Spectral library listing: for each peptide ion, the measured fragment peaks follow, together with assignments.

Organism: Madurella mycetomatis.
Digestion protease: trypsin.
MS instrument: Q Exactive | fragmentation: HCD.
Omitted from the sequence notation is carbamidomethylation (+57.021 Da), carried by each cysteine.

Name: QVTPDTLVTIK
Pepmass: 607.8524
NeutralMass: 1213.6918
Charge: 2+
mz: [183.113, 200.139, 182.128, 201.124, 314.134, 361.243, 671.339, 886.524, 249.160, 239.095, 213.087, 427.218, 816.451, 175.119, 484.216, 210.124, 314.170, 215.139, 171.149, 929.514, 630.356, 147.113, 312.155, 187.144, 345.224, 277.154, 225.042, 712.324, 296.125, 674.448, 147.101, 235.107, 183.149, 211.108, 299.061, 263.102, 171.112, 159.092, 415.180, 197.128, 460.312, 443.767, 187.107, 460.254, 789.475, 729.420, 627.336, 526.287, 737.381, 199.144, 311.170, 842.477, 185.092, 987.552, 229.116, 158.092, 199.108, 597.297, 211.144, 243.133, 344.145, 745.390, 155.118, 919.486]
h: [100.0, 88.1, 84.3, 69.2, 68.8, 62.8, 59.4, 56.8, 55.8, 49.1, 44.5, 43.2, 41.6, 41.5, 41.5, 40.5, 39.3, 39.1, 37.2, 36.6, 36.4, 36.2, 36.1, 35.8, 35.8, 34.9, 34.9, 32.8, 32.3, 31.5, 31.3, 30.3, 29.4, 28.6, 28.2, 28.1, 28.1, 26.6, 26.1, 26.0, 25.2, 25.0, 24.7, 24.7, 24.5, 24.4, 23.7, 23.3, 22.9, 22.1, 21.8, 21.6, 21.4, 21.3, 20.5, 20.1, 19.5, 19.0, 18.8, 18.5, 18.3, 18.3, 18.2, 18.0]
annotation: [null, "a2", null, null, "TPD internal", "y3", null, "y8", null, null, null, "PDTL internal", null, null, null, "b2-H2O", null, null, null, null, null, "y1", "b3-NH3", null, null, null, null, null, "TPD-H2O internal", "y6", null, null, null, "b2-NH3", null, null, null, null, "TPDT internal", null, "y4", "y8²⁺", null, null, "y7", null, "PDTLVT internal", "PDTLV internal", "b7-H2O", null, "b3-H2O", null, null, null, null, null, null, null, null, null, null, null, null, null]
Assignment confidence: near certain

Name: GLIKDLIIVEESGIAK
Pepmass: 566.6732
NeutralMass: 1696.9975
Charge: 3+
mz: [640.402, 733.373, 527.318, 143.118, 218.150, 201.123, 754.486, 753.485, 475.286, 832.446, 357.213, 147.113, 310.106, 604.332, 470.294, 244.130, 388.254, 1541.444, 716.694, 200.139, 185.165, 771.265, 229.117, 263.138, 997.524, 583.379, 824.185, 972.742, 339.202, 367.508, 462.368, 235.108, 301.594, 199.179, 145.060, 213.088, 204.288, 157.134, 159.585]
h: [100.0, 83.7, 74.7, 53.9, 53.6, 53.3, 48.9, 48.8, 42.1, 41.4, 41.1, 39.5, 38.6, 36.3, 36.0, 35.7, 35.4, 34.7, 34.2, 30.7, 30.6, 30.4, 30.2, 30.1, 29.3, 29.2, 27.0, 27.0, 25.9, 24.8, 23.4, 22.3, 21.7, 20.4, 18.7, 18.0, 17.3, 17.2, 15.5]
annotation: ["b6", "y7", "b5", "a2", "y2", "y2-NH3", null, "b7", "y5", "y8", "IKD internal", "y1", null, "y6", "LIKD internal", "KD internal", "y4", null, null, "y2-H2O", null, null, "DL internal", null, null, null, null, null, null, null, null, null, null, null, "SG internal", null, null, null, null]
Assignment confidence: near certain